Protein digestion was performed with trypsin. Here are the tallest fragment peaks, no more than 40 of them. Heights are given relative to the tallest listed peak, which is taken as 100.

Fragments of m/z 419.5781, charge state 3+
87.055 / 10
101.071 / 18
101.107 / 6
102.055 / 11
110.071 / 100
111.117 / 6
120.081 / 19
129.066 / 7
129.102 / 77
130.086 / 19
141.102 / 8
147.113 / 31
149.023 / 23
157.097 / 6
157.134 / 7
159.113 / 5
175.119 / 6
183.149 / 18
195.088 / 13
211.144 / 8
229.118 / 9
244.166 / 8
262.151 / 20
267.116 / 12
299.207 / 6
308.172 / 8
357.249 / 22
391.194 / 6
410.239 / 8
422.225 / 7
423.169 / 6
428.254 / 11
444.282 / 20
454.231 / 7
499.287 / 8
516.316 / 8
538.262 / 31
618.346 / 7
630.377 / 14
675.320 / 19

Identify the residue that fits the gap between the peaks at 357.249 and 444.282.
The gap is 87.033, which matches serine (S), residue mass 87.032.

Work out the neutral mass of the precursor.
That works out to 1255.712 Da: (m/z − 1.00728) × 3.

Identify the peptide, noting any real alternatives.
KAVEAQSVSPLK
Estimated confidence: 99%
Not ruled out: nothing close

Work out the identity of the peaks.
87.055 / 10 [n/a]
101.071 / 18 [Q immonium]
101.107 / 6 [a1]
102.055 / 11 [E immonium]
110.071 / 100 [n/a]
111.117 / 6 [n/a]
120.081 / 19 [n/a]
129.066 / 7 [n/a]
129.102 / 77 [y1-H2O]
130.086 / 19 [y1-NH3]
141.102 / 8 [b3-H2O 2+]
147.113 / 31 [y1]
149.023 / 23 [n/a]
157.097 / 6 [n/a]
157.134 / 7 [n/a]
159.113 / 5 [n/a]
175.119 / 6 [n/a]
183.149 / 18 [n/a]
195.088 / 13 [n/a]
211.144 / 8 [n/a]
229.118 / 9 [n/a]
244.166 / 8 [n/a]
262.151 / 20 [n/a]
267.116 / 12 [n/a]
299.207 / 6 [b3]
308.172 / 8 [n/a]
357.249 / 22 [y3]
391.194 / 6 [n/a]
410.239 / 8 [b4-H2O]
422.225 / 7 [n/a]
423.169 / 6 [n/a]
428.254 / 11 [b4]
444.282 / 20 [y4]
454.231 / 7 [n/a]
499.287 / 8 [b5]
516.316 / 8 [n/a]
538.262 / 31 [n/a]
618.346 / 7 [n/a]
630.377 / 14 [y6]
675.320 / 19 [n/a]

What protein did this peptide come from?
Uncharacterized protein (AA973_07015, A0A1A9HA58, Helicobacter pylori), residues 213 to 224; it is shared, with other genes numbering 5.